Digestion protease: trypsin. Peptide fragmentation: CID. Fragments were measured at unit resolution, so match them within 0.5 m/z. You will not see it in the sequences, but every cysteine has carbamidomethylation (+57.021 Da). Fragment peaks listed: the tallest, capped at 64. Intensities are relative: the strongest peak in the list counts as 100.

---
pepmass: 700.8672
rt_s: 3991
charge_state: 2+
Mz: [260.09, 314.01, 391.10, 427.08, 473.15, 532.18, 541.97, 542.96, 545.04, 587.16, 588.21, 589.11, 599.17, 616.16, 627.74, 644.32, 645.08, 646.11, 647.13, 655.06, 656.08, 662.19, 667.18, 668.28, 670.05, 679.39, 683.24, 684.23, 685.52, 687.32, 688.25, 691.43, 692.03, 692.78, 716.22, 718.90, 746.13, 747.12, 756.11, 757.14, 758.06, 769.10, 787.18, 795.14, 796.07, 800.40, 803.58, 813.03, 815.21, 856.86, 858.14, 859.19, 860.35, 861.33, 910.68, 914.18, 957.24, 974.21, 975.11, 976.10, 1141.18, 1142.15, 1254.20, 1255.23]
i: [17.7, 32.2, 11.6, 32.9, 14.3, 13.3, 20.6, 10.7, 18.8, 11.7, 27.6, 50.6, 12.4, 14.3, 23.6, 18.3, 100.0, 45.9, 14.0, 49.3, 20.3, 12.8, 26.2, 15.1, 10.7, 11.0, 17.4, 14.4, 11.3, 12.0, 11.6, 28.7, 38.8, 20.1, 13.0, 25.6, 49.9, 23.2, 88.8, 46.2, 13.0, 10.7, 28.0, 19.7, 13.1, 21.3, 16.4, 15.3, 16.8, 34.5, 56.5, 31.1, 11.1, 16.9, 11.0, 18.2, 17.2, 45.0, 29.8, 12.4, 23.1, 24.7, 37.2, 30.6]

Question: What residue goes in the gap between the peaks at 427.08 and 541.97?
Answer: They sit 114.89 apart, and that matches aspartate (D) (residue mass 115.03).

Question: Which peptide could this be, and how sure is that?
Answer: [Acetyl]-AEAIDLTGDGGVIK, firm

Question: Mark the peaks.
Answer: 260.09 (y2+ +IK); 473.15 (y5+ +GGV); 588.21 (y6+ +D); 645.08 (y7+ +G); 746.13 (y8+ +T); 974.21 (y10+ +DL); 644.32 (y13++ +EAI); 314.01 (b3+ +[Acetyl]-AEA); 427.08 (b4+ +I); 541.97 (b5+ +D); 655.06 (b6+ +L); 756.11 (b7+ +T); 813.03 (b8+ +G); 1141.18 (b12+); 1254.20 (b13+ +I); 795.14 (b8-H2O+); 957.24 (y10-NH3+ or a10+); 692.03 (prec-H2O++); 646.11 (y7+ iso1); 656.08 (b6+ iso1); 747.12 (y8+ iso1); 757.14 (b7+ iso1); 796.07 (b8-H2O+ iso1); 975.11 (y10+ iso1); 1255.23 (b13+ iso1)

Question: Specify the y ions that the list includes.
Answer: y2, y5, y6, y7, y8, y10 and y13.

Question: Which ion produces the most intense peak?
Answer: The peak at m/z 645.08 belongs to y7+, i.e. the last 7 residues (GDGGVIK), charge 1+.

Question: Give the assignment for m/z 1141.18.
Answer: For m/z 1141.18, the assignment is b12+: the first 12 residues (AEAIDLTGDGGV), charge 1+.